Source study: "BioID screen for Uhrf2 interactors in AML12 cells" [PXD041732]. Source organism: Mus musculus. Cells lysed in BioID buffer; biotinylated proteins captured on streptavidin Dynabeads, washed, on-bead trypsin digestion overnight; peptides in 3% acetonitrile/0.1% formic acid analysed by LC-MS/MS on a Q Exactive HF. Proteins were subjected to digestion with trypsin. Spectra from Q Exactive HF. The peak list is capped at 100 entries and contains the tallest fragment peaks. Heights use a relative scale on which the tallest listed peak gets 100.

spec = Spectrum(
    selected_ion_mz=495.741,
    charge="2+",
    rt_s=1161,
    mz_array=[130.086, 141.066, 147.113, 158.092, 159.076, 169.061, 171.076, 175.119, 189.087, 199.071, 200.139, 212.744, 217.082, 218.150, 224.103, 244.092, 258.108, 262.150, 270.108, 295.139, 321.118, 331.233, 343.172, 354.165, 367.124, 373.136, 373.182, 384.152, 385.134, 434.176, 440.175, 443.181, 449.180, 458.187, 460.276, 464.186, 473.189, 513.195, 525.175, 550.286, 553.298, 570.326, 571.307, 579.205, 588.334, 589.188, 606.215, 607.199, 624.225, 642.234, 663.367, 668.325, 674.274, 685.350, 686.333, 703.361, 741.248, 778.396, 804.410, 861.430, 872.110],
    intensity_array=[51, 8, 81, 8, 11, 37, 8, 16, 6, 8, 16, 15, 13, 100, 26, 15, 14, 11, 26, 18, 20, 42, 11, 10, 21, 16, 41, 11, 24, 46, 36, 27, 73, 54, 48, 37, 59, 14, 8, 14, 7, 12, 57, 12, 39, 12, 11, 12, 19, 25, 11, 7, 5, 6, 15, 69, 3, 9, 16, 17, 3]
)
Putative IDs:
- EGTDQELAK: secure, 99%
Modifications: none; Chemical formula: C40H67N11O18; Theoretical neutral mass: 989.4666 Da; Explained intensity: 53%; Backbone bonds with an ion: 8 of 8; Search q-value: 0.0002; Protein: Nuclear mitotic apparatus protein 1 (Numa1, E9Q7G0); Residues: 1047-1055; Protein's organism: Mus musculus; Observed mass: 989.467 Da; Stretches of unproven order: none
Ions assigned: 130.086 = y1-NH3, 147.113 = y1, 159.076 = a2, 169.061 = b2-H2O, 189.087 = int TD-CO, 199.071 = int TD-H2O, 200.139 = y2-H2O, 217.082 = int TD, 218.150 = y2, 244.092 = int DQ, 258.108 = int QE, 270.108 = b3-H2O, 331.233 = y3, 373.136 = int DQE, 385.134 = b4-H2O, 460.276 = y4, 513.195 = b5-H2O, 570.326 = y5-H2O, 571.307 = y5-NH3, 588.334 = y5, 642.234 = b6-H2O, 685.350 = y6-H2O, 686.333 = y6-NH3, 703.361 = y6, 804.410 = y7, 861.430 = y8